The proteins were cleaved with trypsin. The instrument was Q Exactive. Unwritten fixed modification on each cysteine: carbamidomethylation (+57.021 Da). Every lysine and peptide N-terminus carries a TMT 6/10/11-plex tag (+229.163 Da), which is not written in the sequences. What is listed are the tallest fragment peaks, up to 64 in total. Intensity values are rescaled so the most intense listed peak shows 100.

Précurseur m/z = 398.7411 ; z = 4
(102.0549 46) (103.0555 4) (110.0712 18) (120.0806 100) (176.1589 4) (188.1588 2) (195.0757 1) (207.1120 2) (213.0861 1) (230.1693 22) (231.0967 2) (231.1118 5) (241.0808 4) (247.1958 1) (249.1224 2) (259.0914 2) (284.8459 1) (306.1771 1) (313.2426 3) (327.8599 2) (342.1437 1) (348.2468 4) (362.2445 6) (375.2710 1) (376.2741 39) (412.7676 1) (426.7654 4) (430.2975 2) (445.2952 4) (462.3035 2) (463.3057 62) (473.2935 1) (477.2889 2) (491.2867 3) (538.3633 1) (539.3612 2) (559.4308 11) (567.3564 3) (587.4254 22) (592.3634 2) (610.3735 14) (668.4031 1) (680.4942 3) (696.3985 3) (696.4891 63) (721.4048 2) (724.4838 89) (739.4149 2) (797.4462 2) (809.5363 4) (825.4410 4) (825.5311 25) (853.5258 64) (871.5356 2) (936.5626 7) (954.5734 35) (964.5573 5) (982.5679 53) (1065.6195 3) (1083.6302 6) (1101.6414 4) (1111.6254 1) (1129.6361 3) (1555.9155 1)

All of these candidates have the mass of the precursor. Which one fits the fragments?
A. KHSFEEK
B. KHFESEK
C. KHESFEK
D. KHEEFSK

Choice D (KHEEFSK).

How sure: 0.99
Fragment ions:
102.0549 immonium E
110.0712 immonium H
120.0806 immonium F
230.1693 cleaved tag
231.0967 EE-CO internal
241.0808 EE-H2O internal
259.0914 EE internal
376.2741 y1
445.2952 y2-H2O
463.3057 y2
559.4308 a1
587.4254 b1
592.3634 y3-H2O
610.3735 y3
696.4891 a2
721.4048 y4-H2O
724.4838 b2
739.4149 y4
825.5311 a3
853.5258 b3
954.5734 a4
964.5573 b4-H2O
982.5679 b4
1101.6414 a5
1111.6254 b5-H2O
1129.6361 b5